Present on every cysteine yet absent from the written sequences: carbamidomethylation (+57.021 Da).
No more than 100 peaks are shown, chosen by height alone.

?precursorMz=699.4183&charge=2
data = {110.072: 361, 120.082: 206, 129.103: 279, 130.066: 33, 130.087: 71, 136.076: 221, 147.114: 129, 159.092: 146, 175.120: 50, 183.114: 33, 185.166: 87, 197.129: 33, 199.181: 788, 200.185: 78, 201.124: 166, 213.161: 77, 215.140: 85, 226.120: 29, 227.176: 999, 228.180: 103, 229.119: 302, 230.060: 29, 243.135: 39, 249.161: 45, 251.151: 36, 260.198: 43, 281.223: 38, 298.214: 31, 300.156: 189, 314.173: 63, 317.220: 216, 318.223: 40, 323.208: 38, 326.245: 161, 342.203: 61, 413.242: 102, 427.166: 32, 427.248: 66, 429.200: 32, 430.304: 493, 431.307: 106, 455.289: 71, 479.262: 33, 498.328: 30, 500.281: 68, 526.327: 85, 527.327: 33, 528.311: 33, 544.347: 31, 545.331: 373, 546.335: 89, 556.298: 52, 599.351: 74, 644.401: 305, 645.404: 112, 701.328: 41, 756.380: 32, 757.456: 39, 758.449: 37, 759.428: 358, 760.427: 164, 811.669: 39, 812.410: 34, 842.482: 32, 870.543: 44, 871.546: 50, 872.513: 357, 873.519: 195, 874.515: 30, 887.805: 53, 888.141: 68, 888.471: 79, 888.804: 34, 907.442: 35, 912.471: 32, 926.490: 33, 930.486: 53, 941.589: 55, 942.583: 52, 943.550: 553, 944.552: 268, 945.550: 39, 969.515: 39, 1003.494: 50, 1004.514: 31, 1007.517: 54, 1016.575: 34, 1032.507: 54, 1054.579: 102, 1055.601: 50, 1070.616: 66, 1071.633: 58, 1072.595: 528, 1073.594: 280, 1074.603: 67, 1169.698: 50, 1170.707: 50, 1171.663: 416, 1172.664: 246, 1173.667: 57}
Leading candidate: LLVEALDVN[+0.9840]IGIK (confidence 0.99)
Calculated mass: 1396.8177 Da
Precursor error: +3.1 ppm
From protein: Gamma-butyrobetaine dioxygenase (BBOX1, O75936)
Organism: Homo sapiens
Residues the ladder does not order: none
Annotated peaks: 129.10 y1-H2O; 130.09 y1-NH3; 147.11 y1; 185.17 int LV-CO; 199.18 a2; 200.19 a2 M+1; 201.12 int VE-CO; 213.16 int LV; 227.18 b2; 228.18 b2 M+1; 229.12 int VE; 260.20 y2; 300.16 int VEA; 314.17 int EAL; 317.22 y3; 318.22 y3 M+1; 326.25 b3; 342.20 int LVE; 413.24 int LVEA; 429.20 int EALD; 430.30 y4; 431.31 y4 M+1; 455.29 b4; 498.33 a5; 526.33 b5; 527.33 b5 M+1; 545.33 y5; 546.34 y5 M+1; 644.40 y6; 645.40 y6 M+1; 759.43 y7; 760.43 y7 M+1; 872.51 y8; 873.52 y8 M+1; 874.52 y8 M+2; 943.55 y9; 944.55 y9 M+1; 945.55 y9 M+2; 1054.58 y10-H2O; 1072.60 y10; 1073.59 y10 M+1; 1074.60 y10 M+2; 1171.66 y11; 1172.66 y11 M+1; 1173.67 y11 M+2

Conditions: Derived from Homo sapiens. For digestion, trypsin was used. Fragmentation type: HCD.